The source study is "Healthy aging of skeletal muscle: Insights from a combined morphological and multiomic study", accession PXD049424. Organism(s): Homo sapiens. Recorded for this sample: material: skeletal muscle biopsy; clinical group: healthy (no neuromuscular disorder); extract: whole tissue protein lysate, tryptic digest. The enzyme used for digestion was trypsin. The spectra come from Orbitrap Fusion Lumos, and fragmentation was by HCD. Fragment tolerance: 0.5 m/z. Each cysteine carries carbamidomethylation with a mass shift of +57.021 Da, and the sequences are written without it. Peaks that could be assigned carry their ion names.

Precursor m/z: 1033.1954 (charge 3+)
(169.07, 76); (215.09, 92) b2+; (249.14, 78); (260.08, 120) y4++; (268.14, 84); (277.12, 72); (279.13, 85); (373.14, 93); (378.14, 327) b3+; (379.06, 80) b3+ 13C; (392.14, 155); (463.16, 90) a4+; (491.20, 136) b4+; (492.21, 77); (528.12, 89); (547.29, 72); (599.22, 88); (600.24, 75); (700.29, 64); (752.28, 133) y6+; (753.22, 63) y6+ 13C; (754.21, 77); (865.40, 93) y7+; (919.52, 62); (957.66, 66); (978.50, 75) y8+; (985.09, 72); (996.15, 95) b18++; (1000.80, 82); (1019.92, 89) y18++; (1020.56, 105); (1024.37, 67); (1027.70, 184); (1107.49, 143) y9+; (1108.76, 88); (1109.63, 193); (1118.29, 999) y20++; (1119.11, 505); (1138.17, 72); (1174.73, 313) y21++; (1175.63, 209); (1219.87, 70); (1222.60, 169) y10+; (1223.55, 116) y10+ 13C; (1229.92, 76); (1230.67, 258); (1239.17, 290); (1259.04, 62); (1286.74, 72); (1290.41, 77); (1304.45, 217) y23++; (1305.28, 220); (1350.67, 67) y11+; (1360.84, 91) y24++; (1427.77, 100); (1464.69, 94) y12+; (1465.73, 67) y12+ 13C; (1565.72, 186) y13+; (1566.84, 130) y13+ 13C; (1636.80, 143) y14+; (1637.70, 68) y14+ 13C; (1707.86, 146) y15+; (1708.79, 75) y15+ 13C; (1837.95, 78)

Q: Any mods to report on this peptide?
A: None to report.

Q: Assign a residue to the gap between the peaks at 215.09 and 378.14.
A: Observed difference: 163.05. Matching residue: tyrosine (Y). Residue mass: 163.06.

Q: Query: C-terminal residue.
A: The residue is arginine (R).

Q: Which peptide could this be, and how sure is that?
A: VDYLMQLPVAMEAATNKDELIAYELTR
Confidence: 99%

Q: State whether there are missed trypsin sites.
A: The chain stayed uncut after K17, which makes 1.